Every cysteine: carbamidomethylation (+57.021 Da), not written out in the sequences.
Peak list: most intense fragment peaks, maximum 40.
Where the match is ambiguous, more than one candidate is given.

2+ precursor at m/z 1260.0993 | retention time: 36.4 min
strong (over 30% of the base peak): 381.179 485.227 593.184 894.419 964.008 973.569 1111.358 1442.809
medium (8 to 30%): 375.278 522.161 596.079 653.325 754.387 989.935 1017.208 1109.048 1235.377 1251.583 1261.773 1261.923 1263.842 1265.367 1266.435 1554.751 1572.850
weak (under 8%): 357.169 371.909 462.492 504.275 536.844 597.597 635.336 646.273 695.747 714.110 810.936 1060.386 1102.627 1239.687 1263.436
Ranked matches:
1. [+42.0106]-MMCGAPSATQPATAETQAIADKVK (prob. 60%)
Observed mass: 2518.184 Da
Peak assignments: b4 522.16 | b5 593.18 | y19^2+ 964.01 | y9 973.57 | b10-17 1060.39 | y10 1102.63 | precursor-17^2+ 1251.58 | y14 1442.81

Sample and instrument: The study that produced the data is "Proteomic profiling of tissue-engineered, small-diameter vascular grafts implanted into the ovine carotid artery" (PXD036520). The sample originates from Ovis aries. Proteins were subjected to digestion with trypsin. Mass spectrometer: timsTOF Pro.